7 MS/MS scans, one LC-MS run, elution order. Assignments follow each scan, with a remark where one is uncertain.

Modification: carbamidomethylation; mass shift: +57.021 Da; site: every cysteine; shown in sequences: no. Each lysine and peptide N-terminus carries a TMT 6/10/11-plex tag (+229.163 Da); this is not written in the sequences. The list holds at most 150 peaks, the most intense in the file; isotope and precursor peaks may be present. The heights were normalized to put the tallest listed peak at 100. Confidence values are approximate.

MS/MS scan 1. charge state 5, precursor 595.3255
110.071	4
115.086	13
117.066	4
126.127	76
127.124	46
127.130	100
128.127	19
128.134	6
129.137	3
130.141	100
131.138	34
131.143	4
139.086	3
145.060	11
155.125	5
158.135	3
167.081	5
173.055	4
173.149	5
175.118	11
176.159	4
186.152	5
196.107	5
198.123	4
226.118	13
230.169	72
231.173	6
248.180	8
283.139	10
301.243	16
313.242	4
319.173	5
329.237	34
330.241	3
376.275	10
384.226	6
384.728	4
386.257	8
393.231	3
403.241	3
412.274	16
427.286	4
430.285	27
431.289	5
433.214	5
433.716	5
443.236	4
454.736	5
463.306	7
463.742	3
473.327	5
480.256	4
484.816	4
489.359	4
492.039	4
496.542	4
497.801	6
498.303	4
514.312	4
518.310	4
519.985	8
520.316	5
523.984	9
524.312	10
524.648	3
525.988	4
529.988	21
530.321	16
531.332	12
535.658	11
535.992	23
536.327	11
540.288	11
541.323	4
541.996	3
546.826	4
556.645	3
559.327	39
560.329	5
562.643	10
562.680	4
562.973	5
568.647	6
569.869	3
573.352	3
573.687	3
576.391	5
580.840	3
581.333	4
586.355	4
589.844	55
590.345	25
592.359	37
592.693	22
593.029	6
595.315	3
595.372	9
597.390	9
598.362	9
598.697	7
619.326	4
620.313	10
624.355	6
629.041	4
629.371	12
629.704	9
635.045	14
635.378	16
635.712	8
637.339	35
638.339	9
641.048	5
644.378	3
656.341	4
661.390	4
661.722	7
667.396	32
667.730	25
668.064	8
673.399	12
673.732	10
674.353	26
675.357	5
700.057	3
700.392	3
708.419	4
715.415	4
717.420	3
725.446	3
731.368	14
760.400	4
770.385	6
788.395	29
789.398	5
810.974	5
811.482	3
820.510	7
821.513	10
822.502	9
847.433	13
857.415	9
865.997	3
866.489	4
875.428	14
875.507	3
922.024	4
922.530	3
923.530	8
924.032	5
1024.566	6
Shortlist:
1) VTEN(+0.98)GGS(+79.97)PQGIKSPSKPPGPNR (90%)
Ion assignments: reporter (126.127); reporter (127.124); reporter (127.130); reporter (128.127); reporter (128.134); reporter (129.137); reporter (130.141); reporter (131.138); reporter (131.143); y1 (175.118); intact tag (230.169); intact tag iso1 (231.173); internal-PQG (283.139); a1 (301.243); y6++ (319.173); b1 (329.237); b1 iso1 (330.241); b2-H2O (412.274); b2 (430.285); b2 iso1 (431.289); y4 (443.236); y7++ (497.801); y7++ iso1 (498.303); a3 (531.332); y5 (540.288); y8++ (541.323); b3 (559.327); b3 iso1 (560.329); y9-H2O++ (580.840); y9-NH3++ (581.333); y9++ (589.844); y9++ iso1 (590.345); y13+++ (598.362); y13+++ iso1 (598.697); y6-NH3 (620.313); y10-H2O++ (624.355); y6 (637.339); y6 iso1 (638.339); y14+++ (641.048); b4-H2O (656.341); y15+++ (673.399); y15+++ iso1 (673.732); b4 (674.353); b4 iso1 (675.357); b5 (731.368); a6 (760.400); b6-H2O (770.385); b6 (788.395); b6 iso1 (789.398); b7-H3PO4 (857.415)

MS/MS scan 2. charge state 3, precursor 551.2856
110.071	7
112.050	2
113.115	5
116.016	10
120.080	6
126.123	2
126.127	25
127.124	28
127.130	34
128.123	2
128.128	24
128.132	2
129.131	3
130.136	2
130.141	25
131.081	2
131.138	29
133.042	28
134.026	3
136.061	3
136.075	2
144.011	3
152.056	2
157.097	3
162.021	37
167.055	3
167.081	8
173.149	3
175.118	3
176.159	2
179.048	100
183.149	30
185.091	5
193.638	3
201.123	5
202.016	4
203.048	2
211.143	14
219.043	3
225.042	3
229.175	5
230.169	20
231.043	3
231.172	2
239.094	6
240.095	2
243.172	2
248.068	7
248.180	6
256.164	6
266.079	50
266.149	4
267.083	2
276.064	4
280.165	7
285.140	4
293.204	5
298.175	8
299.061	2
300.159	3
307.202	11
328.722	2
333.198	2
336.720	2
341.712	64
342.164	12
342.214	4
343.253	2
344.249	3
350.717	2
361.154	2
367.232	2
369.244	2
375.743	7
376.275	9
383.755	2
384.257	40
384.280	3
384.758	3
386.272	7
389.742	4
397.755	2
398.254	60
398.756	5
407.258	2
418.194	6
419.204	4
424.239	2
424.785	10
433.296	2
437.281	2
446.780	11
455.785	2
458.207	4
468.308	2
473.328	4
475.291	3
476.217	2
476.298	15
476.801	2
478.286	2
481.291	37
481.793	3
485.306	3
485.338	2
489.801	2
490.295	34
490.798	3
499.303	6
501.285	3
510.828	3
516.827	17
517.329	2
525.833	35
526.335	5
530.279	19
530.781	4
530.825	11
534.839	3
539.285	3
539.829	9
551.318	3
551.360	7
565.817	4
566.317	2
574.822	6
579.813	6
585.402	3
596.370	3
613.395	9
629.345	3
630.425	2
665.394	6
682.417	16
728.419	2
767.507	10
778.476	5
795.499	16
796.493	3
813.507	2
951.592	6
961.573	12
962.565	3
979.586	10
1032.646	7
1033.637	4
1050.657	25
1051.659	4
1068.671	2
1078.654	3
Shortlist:
1) RVQS(+79.97)LPSVPLSC (99%)
Ion assignments: reporter (126.123); reporter (126.127); reporter (127.124); reporter (127.130); reporter (128.123); reporter (128.128); reporter (128.132); reporter (129.131); reporter (130.136); reporter (130.141); reporter (131.138); immonium C(cam) (133.042); internal-PS-CO (157.097); internal-PS-H2O (167.081); y1 (179.048); internal-LP-CO (183.149); internal-PS (185.091); b1++ (193.638); internal-LS (201.123); internal-LP (211.143); intact tag (230.169); intact tag iso1 (231.172); b2++ (243.172); y2-H2O (248.068); y2 (266.079); y2 iso1 (267.083); internal-LPS-H2O (280.165); internal-LPS (298.175); b3++ (307.202); b4-H3PO4++ (341.712); b4-H3PO4++ iso1 (342.214); y3-H2O (361.154); b1 (386.272); b5-H3PO4++ (398.254); b5-H3PO4++ iso1 (398.756); b6-H3PO4++ (446.780); y4-H2O (458.207); b2-NH3 (468.308); y4 (476.217); b2 (485.338); b7-H3PO4++ (490.295); b7-H3PO4++ iso1 (490.798); b7-H2O++ (530.279); b7-H2O++ iso1 (530.781); b7++ (539.285); b8-H3PO4++ (539.829); b8-H2O++ (579.813); a3 (585.402); b3-NH3 (596.370); b3 (613.395); b4-H3PO4 (682.417); b5-H3PO4 (795.499); b7-H3PO4 (979.586); b8-H3PO4 (1078.654)

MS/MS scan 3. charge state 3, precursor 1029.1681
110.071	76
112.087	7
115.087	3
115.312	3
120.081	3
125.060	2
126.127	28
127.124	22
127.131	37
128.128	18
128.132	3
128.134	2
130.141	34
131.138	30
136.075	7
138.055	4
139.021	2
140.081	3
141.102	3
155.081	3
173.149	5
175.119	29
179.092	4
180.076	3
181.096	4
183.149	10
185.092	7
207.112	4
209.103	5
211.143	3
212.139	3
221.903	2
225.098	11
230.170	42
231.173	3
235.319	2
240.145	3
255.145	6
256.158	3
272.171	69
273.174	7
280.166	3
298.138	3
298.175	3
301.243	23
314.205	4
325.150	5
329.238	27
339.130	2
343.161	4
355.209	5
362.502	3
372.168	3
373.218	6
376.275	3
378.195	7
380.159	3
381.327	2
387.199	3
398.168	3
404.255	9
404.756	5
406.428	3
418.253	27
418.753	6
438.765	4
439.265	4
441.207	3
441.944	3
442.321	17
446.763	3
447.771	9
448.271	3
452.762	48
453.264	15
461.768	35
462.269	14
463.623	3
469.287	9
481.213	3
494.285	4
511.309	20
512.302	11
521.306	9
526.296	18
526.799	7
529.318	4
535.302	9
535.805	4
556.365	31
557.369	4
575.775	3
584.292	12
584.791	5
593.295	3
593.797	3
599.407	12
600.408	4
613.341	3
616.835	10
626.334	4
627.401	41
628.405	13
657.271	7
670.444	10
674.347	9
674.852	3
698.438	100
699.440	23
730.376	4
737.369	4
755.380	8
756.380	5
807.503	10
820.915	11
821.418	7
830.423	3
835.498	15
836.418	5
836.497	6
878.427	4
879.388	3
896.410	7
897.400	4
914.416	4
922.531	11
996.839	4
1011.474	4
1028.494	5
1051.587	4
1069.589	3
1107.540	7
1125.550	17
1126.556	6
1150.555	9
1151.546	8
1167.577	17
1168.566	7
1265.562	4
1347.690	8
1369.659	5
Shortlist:
1) VINAAHSFYN(+0.98)GTTTLPIS(+79.97)DEDRTPR (75%)
2) VINAAHSFYNGTTTLPISDEDRT(+79.97)PR via the M+1 peak (15%)
Ion assignments for the leading candidate: immonium H (110.071); immonium R-NH3 (112.087); immonium F (120.081); reporter (126.127); reporter (127.124); reporter (127.131); reporter (128.128); reporter (128.132); reporter (128.134); reporter (130.141); reporter (131.138); immonium Y (136.075); y1 (175.119); internal-LP-CO (183.149); internal-AH (209.103); internal-LP (211.143); internal-HS (225.098); intact tag (230.170); intact tag iso1 (231.173); y2-NH3 (255.145); y4-H2O++ (256.158); y2 (272.171); y2 iso1 (273.174); a1 (301.243); b1 (329.238); y3-H2O (355.209); internal-HSF (372.168); y3 (373.218); y6-H2O++ (378.195); internal-SFY-H2O (380.159); y6++ (387.199); internal-SFY (398.168); b6++ (418.253); b6++ iso1 (418.753); b2 (442.321); b7-H2O++ (452.762); b7-H2O++ iso1 (453.264); b7++ (461.768); b7++ iso1 (462.269); y4-H2O (511.309); b8-H2O++ (526.296); b8-H2O++ iso1 (526.799); y4 (529.318); b8++ (535.302); b8++ iso1 (535.805); b3 (556.365); b3 iso1 (557.369); y10-H3PO4++ (584.292); y10-H3PO4++ iso1 (584.791); a4 (599.407); a4 iso1 (600.408); b9++ (616.835); y5-H2O (626.334); b4 (627.401); b4 iso1 (628.405); a5 (670.444); b10++ (674.347); b10++ iso1 (674.852); b5 (698.438); b5 iso1 (699.440); y6-H2O (755.380); y6-H2O iso1 (756.380); a6 (807.503); y15-H3PO4++ (820.915); y15-H3PO4++ iso1 (821.418); b6 (835.498); b6 iso1 (836.497); y16-H3PO4++ (878.427); b7 (922.531); b8-H2O (1051.587); b8 (1069.589); y10-H3PO4 (1167.577); b10 (1347.690)

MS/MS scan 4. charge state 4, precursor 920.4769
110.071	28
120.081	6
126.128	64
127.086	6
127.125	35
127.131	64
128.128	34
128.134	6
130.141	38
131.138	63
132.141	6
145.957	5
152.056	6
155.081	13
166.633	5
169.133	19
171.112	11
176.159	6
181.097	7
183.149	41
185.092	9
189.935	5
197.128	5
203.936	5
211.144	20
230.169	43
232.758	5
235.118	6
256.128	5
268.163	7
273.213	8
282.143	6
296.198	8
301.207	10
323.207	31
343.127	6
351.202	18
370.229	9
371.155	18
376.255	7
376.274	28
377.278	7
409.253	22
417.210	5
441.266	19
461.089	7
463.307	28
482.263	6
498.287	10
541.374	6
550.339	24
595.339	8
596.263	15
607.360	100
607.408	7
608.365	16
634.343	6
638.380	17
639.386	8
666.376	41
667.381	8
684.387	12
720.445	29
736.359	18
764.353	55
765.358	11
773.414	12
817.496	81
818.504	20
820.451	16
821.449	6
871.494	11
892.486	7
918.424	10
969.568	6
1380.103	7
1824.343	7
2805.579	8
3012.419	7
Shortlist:
1) AS(+79.97)AGPAPGPVVTAEGLHPSLPSPTGNSTPLGSSK via the M+2 peak (50%)
2) AS(+79.97)AGPAPGPVVTAEGLHPSLPSPTGN(+0.98)STPLGSSK via the M+1 peak (40%)
Deamidation and a 13C precursor both add about 1 Da.
Ion assignments for the leading candidate: immonium H (110.071); reporter (126.128); internal-GP-CO (127.086); reporter (127.125); reporter (127.131); reporter (128.128); reporter (128.134); reporter (130.141); reporter (131.138); reporter iso1 (132.141); internal-GP (155.081); internal-PV-CO (169.133); internal-GL (171.112); internal-LP-CO (183.149); internal-PS (185.092); internal-PV (197.128); internal-LP (211.144); intact tag (230.169); internal-HP (235.118); internal-PTG (256.128); internal-PLG (268.163); a1 (273.213); internal-PSP (282.143); internal-PVV (296.198); b1 (301.207); internal-PGPV (351.202); b2-H3PO4 (370.229); y1 (376.274); y1 iso1 (377.278); y6++ (409.253); b3-H3PO4 (441.266); y2 (463.307); internal-PSLPS (482.263); b4-H3PO4 (498.287); y3 (550.339); b5-H3PO4 (595.339); b4 (596.263); y4 (607.360); y4 iso1 (608.365); b6-H3PO4 (666.376); b6-H3PO4 iso1 (667.381); y5 (720.445); a6 (736.359); b6 (764.353); b6 iso1 (765.358); y6 (817.496); y6 iso1 (818.504); b8-H3PO4 (820.451); b8-H3PO4 iso1 (821.449); b8 (918.424)

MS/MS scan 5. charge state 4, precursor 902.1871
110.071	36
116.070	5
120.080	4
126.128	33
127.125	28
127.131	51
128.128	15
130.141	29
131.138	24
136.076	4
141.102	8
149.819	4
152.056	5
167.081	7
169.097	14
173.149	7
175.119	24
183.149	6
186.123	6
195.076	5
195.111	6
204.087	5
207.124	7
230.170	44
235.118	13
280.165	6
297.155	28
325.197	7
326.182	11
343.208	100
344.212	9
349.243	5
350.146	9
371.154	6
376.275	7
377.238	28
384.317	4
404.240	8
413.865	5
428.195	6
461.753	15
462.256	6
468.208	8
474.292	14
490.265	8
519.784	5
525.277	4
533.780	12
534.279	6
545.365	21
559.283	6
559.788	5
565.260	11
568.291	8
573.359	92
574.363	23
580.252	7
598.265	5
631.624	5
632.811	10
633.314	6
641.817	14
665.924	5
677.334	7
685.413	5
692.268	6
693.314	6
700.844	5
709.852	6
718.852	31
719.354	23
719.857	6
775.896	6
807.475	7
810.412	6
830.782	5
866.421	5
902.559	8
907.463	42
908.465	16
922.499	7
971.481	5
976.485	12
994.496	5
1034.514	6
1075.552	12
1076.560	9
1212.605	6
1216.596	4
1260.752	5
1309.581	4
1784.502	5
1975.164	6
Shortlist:
1) FPVPHN(+0.98)GSSEATLPAQMSTLHVS(+79.97)PPPSADPAR (90%)
Ion assignments: immonium H (110.071); immonium F (120.080); reporter (126.128); reporter (127.125); reporter (127.131); reporter (128.128); reporter (130.141); reporter (131.138); internal-PA-CO (141.102); internal-PA (169.097); y1 (175.119); internal-PP (195.111); internal-PH-CO (207.124); intact tag (230.170); internal-PH (235.118); internal-PAQ (297.155); y3-H2O (325.197); y3-NH3 (326.182); y3 (343.208); y3 iso1 (344.212); a1 (349.243); internal-PHN(+0.98) (350.146); internal-PSAD (371.154); b1 (377.238); b5++ (404.240); internal-PAQM (428.195); b6++ (461.753); b6++ iso1 (462.256); internal-PPSAD (468.208); b2 (474.292); b7++ (490.265); b8++ (533.780); b8++ iso1 (534.279); a3 (545.365); internal-PPPSAD (565.260); b9-H2O++ (568.291); b3 (573.359); b3 iso1 (574.363); b10-H2O++ (632.811); b10-H2O++ iso1 (633.314); b10++ (641.817); b11++ (677.334); b12-H2O++ (718.852); b12-H2O++ iso1 (719.354); b12-H2O++ iso2 (719.857); b13-NH3++ (775.896); b5 (807.475); y8 (810.412); y9 (907.463); y9 iso1 (908.465); b6 (922.499); y10-H3PO4 (976.485); y11-H3PO4 (1075.552); y11-H3PO4 iso1 (1076.560); y12-H3PO4 (1212.605)

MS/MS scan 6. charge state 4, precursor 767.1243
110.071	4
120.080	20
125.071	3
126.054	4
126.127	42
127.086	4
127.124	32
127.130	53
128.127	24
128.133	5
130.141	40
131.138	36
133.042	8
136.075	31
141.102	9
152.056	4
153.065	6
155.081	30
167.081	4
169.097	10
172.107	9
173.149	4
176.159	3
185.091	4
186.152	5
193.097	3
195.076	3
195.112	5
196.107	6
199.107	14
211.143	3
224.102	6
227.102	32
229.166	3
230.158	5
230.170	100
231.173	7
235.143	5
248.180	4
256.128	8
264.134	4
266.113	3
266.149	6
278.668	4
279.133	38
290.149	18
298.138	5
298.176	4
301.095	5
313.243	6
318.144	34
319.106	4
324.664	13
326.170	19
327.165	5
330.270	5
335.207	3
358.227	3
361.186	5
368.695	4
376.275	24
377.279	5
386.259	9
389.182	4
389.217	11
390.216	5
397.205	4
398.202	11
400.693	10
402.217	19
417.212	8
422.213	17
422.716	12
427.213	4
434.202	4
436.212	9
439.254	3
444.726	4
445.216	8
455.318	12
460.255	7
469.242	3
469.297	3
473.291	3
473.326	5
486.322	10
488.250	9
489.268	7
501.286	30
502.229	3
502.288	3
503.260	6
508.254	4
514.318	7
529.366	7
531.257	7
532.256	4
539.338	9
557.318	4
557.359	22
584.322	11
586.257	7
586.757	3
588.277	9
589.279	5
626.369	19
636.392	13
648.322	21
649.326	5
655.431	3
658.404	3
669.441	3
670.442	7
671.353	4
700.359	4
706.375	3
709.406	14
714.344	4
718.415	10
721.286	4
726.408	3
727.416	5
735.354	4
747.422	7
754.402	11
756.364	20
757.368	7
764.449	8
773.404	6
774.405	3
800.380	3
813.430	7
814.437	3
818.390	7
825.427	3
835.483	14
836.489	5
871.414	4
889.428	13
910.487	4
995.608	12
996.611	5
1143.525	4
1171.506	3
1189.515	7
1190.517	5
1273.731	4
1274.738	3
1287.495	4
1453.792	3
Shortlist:
1) GDVM(+15.99)ST(+79.97)ACGTPGYVAPEVLAQKPY (70%)
2) GDVM(+15.99)S(+79.97)TACGTPGYVAPEVLAQKPY (10%)
3) GDVM(+15.99)STACGT(+79.97)PGYVAPEVLAQKPY (5%)
Positional isomers that this scan does not fully resolve.
Ion assignments for the leading candidate: reporter (126.127); reporter (127.124); reporter (127.130); reporter (128.127); reporter (128.133); reporter (130.141); reporter (131.138); immonium C(cam) (133.042); immonium Y (136.075); intact tag (230.170); intact tag iso1 (231.173); y2 (279.133); b2 (402.217); a3 (473.291); b3 (501.286); b3 iso1 (502.288); b4-CH4SO (584.322); y3 (636.392); b4 (648.322); b4 iso1 (649.326); b5-CH4SO (671.353); b5 (735.354); y4-NH3 (747.422); y4 (764.449); b6-H3PO4 (818.390); y5 (835.483); y5 iso1 (836.489); b7-H3PO4 (889.428); y9 (1273.731); y9 iso1 (1274.738); b10-H2O (1287.495)

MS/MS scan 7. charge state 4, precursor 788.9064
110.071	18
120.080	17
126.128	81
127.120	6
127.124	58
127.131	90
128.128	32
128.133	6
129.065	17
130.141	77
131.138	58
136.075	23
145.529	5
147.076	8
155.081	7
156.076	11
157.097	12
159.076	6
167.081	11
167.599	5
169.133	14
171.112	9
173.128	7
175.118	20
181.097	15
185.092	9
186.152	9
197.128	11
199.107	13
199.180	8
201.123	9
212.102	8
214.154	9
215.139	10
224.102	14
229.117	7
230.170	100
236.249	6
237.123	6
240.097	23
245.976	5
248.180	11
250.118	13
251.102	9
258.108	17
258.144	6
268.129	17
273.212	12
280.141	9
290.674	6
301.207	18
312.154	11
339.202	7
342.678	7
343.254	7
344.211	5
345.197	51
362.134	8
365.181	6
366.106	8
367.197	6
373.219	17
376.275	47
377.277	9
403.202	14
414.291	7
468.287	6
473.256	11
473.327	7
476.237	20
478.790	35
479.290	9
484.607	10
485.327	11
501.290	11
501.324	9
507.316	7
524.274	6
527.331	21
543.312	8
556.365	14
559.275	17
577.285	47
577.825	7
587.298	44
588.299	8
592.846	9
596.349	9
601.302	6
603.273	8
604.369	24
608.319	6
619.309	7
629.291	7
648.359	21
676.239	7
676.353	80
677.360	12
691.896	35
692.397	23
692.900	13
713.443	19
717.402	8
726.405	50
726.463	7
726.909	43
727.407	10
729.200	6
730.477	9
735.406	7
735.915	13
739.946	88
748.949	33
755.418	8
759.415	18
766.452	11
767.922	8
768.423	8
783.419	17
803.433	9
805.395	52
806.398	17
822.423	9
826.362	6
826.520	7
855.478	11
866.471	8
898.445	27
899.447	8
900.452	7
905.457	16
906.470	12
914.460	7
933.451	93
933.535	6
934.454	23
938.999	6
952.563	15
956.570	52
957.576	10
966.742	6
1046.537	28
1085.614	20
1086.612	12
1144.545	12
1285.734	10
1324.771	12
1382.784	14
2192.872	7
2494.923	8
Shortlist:
1) N(+0.98)MT(+79.97)VEQLLTGSPTSPTVEPEKPTR via the M+1 peak (90%)
Ion assignments: reporter (126.128); reporter (127.120); reporter (127.124); reporter (127.131); reporter (128.128); reporter (128.133); reporter (130.141); reporter (131.138); y1 (175.118); intact tag (230.170); b1 (345.197); y3 (373.219); b2 (476.237); y6++ (478.790); y6++ iso1 (479.290); internal-PTVEP (524.274); y7++ (543.312); internal-KPT (556.365); b3-H3PO4 (559.275); y8++ (592.846); y10++ (691.896); y10++ iso1 (692.397); y10++ iso2 (692.900); y11-H2O++ (726.405); y11-H2O++ iso1 (726.909); y11-H2O++ iso2 (727.407); y4 (730.477); y11++ (735.406); y6 (956.570); y6 iso1 (957.576); y7 (1085.614); y7 iso1 (1086.612); y9 (1285.734); y10 (1382.784)

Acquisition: Material from Homo sapiens was analysed. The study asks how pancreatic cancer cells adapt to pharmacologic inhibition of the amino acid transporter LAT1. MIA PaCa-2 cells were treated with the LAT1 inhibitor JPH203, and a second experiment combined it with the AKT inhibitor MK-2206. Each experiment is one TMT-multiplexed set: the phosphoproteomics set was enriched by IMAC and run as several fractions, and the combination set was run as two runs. Digestion of the proteins employed trypsin. Instrument used: Q Exactive.